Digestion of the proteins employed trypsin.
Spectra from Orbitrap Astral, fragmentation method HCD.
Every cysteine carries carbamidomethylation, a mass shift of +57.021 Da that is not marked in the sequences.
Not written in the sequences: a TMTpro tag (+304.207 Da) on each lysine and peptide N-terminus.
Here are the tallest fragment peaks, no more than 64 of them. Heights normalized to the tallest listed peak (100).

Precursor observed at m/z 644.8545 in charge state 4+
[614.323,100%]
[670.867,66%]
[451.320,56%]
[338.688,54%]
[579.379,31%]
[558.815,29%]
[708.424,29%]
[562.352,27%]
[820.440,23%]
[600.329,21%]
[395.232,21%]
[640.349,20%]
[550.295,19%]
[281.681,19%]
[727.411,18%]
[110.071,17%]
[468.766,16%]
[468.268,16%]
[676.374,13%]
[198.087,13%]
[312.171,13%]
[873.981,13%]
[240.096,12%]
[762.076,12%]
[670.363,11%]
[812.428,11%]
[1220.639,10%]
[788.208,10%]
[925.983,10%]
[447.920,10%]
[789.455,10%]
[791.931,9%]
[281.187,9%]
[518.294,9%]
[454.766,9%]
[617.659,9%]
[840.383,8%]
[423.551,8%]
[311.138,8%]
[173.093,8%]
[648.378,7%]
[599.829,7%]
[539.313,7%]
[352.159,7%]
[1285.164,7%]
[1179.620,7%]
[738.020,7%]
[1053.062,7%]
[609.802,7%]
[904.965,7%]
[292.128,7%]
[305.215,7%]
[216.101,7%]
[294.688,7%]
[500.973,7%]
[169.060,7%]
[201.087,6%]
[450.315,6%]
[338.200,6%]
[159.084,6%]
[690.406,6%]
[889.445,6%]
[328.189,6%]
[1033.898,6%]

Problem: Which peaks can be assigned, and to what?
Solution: y1 +K = 451.320 | y2 +Q = 579.379 | y3 +E = 708.424 | b2 +SF = 539.313 | b3 +H = 676.374 | b3^2 = 338.688 | b4 +I = 789.455 | b4^2 = 395.232 | b5^2 +F = 468.766 | b6^2 +Y = 550.295 | b7^2 +Q = 614.323 | b8^2 +L = 670.867 | b9^2 +I = 727.411 | b10^2 +E = 791.931 | b11^2 +G = 820.440 | y2-NH3 = 562.352 | y2-NH3^2 = 281.681 | y3-H2O = 690.406 | y12-NH3^2 = 812.428 | b14-H2O^2 = 925.983 | a3 = 648.378 | p-H2O^4 = 640.349 | internal AE-CO = 173.093 | internal AE = 201.087 | internal YQ = 292.128 | internal FY = 311.138 | internal YQLI = 518.294 | immonium H = 110.071 | tag ion = 305.215

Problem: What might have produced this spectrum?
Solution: SFHIFYQLIEGASAEQK (very high, 99%)

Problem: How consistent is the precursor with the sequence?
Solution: Theory gives m/z 644.8556; the error is then -1.7 ppm.

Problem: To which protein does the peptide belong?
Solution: Unconventional myosin-Ie (MYO1E, Q12965), residues 208 to 224.